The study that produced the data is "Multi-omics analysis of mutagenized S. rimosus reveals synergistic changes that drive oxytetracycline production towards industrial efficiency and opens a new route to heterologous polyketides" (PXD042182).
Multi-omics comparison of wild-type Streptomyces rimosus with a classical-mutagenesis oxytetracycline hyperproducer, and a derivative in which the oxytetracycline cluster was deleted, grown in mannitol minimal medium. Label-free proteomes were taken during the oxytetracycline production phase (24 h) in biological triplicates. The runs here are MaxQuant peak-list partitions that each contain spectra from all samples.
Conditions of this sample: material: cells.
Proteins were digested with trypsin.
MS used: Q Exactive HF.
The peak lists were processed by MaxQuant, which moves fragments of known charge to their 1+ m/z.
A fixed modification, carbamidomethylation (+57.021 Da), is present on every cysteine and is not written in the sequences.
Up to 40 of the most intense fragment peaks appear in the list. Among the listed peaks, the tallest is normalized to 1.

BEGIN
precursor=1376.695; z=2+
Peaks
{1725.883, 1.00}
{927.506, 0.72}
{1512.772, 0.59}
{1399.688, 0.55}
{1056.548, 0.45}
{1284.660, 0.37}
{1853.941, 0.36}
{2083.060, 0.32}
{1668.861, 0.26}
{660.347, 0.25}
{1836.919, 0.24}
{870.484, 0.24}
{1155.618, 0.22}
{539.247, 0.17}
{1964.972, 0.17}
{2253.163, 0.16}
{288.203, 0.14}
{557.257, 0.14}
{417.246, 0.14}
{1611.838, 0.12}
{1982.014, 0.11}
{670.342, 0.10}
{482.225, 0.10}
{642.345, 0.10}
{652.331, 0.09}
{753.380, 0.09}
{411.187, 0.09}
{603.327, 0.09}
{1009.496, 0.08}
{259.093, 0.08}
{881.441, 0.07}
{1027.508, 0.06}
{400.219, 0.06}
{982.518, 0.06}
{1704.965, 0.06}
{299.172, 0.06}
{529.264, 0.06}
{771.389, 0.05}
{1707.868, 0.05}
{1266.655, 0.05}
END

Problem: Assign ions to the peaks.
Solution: 1725.88 [y16] | 927.51 [y8] | 1512.77 [y13] | 1399.69 [y12] | 1056.55 [y9] | 1284.66 [y11] | 1853.94 [y17] | 2083.06 [y19] | 1668.86 [y15] | 660.35 [y5] | 1836.92 [y17-NH3] | 870.48 [y7] | 1155.62 [y10] | 539.25 [b6-H2O] | 1964.97 [y18-NH3] | 2253.16 [y21] | 288.20 [y2] | 557.26 [b6] | 417.25 [y3] | 1611.84 [y14] | 1982.01 [y18] | 670.34 [b7] | 482.23 [b5-H2O] | 642.35 [a7] | 652.33 [b7-H2O] | 753.38 [b8-H2O] | 411.19 [b4-H2O] | 603.33 [y4] | 1009.50 [b10-H2O] | 259.09 [b2] | 881.44 [b9-H2O] | 1027.51 [b10] | 400.22 [y3-NH3] | 299.17 [int IGAG] | 529.26 [a6] | 771.39 [b8] | 1707.87 [y16-H2O] | 1266.66 [y11-H2O]

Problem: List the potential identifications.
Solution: EEIGAGITQQGGVIDEVEGPLGWELR
Match probability: 0.99

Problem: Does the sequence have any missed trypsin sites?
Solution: The peptide contains none.

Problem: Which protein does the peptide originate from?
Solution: DUF3710 domain-containing protein (SRIMR7_09885, A0ABY3YWY0), residues 121 to 146.

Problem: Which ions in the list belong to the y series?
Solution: y2, y3, y4, y5, y7, y8, y9, y10, y11, y12, y13, y14, y15, y16, y17, y18, y19 and y21.

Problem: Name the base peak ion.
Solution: The peak at m/z 1725.883 is the ion y16, which here means the last 16 residues (GGVIDEVEGPLGWELR), charge 1+.